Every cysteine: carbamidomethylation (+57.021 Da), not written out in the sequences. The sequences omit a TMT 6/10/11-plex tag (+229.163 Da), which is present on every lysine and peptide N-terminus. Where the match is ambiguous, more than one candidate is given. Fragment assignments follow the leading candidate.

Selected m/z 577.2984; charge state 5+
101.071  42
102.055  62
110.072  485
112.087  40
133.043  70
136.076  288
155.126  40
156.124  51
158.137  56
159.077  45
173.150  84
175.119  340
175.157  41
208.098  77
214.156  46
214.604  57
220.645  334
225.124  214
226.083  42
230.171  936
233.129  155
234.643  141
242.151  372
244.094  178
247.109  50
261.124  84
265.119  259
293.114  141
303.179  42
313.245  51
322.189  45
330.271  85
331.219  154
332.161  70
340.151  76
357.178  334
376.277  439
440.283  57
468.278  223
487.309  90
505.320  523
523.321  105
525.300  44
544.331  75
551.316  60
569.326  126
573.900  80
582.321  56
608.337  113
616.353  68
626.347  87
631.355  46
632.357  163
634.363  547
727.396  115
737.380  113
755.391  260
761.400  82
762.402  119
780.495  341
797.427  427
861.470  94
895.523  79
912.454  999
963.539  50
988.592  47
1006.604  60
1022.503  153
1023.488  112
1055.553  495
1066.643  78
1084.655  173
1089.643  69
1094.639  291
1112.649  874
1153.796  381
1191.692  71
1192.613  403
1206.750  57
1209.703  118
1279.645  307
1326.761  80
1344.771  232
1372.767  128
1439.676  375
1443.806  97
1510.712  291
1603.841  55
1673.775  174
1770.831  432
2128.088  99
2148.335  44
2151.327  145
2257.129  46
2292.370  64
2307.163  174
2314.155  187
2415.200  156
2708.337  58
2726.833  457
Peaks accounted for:
- tag ion, 230.17
- b6, 1112.65
- y6, 1055.55
- imm. H, 110.07
- y12, 1770.83
- y7, 1192.61
- y9, 1439.68
- y4, 780.50
- y1, 175.12
- y8, 1279.65
- b6-H2O, 1094.64
- y10, 1510.71
- imm. Y, 136.08
- b5, 755.39
- a8, 1344.77
- b2, 468.28
- y15, 2314.16
- y11, 1673.78
- a6, 1084.66
- y16, 2415.20
- int PY-CO, 233.13
- b1, 331.22
- b2++, 234.64
- b8, 1372.77
- b3, 569.33
- b7, 1209.70
- a5, 727.40
- b4-H2O, 608.34
- b5-H2O, 737.38
- y13, 2128.09
- b9, 1443.81
- int EK, 487.31
- b4, 626.35
- int PY, 261.12
- prec-NH3^5, 573.90
- y5, 895.52
- int GEK, 544.33
- b7-H2O, 1191.69
- imm. C(cam), 133.04
- int PYA, 332.16
- imm. E, 102.06
- b3-H2O, 551.32
- b17, 2708.34
- a2, 440.28
- b10, 1603.84
- y14, 2257.13
- int TG, 159.08
- y2, 322.19
- imm. R-NH3, 112.09
Candidates, best first:
  THTGEKPYACSHCDKTFR, confident, 99%
Mods: only the fixed ones; Monoisotopic mass: 2881.4572 Da; Error: -0.5 ppm; Bond coverage: 16 of 17

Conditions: The analysed material came from Homo sapiens. Conditions of this sample: strain: iPSC line with NKX2-1 GFP and SFTPC tdTomato reporters; material: iPSC-derived alveolar epithelial type 2 cells; genotype: doxycycline-inducible KRAS G12D in AAVS1; extract: whole proteome; tmt mix: doxycycline vs vehicle. The digest was prepared with trypsin. Instrument | Q Exactive HF-X. Fragment m/z values are singly charged equivalents where a charge could be assigned, and as recorded otherwise.